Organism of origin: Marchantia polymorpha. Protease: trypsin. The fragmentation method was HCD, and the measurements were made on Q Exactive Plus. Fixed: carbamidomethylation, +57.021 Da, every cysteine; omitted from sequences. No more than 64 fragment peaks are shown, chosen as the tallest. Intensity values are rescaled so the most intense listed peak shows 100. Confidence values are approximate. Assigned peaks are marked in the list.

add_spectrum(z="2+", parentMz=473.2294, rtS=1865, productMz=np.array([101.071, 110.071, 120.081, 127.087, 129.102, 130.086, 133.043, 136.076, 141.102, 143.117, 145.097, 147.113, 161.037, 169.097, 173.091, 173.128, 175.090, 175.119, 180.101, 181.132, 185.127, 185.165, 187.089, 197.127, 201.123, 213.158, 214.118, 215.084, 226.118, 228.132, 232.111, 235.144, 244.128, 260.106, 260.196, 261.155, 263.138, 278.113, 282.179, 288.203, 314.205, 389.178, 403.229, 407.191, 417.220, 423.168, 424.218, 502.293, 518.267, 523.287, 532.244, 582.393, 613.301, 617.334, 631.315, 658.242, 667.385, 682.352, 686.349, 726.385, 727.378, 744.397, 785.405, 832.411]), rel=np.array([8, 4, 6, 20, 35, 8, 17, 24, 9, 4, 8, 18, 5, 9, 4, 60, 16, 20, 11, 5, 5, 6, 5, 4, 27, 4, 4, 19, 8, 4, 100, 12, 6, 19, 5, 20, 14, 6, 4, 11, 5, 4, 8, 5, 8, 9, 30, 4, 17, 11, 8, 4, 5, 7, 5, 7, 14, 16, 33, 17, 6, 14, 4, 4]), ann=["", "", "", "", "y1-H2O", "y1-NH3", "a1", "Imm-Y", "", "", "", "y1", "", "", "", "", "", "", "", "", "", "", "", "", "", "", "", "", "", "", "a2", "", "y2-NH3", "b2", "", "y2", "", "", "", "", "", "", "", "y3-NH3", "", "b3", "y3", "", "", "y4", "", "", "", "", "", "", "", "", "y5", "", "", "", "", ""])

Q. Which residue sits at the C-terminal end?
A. It is lysine (K).

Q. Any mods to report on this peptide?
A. No reportable modification.

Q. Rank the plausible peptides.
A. CVYVYNK (99%)

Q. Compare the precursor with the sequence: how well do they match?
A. The calculated m/z comes out at 473.2286, for an error of +1.8 ppm.

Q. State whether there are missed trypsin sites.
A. Zero missed sites.

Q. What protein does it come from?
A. OBG-type G domain-containing protein (AXG93_1024s1050, A0A176VNV6), residues 257 to 263 (other genes whose proteins hold it: 1).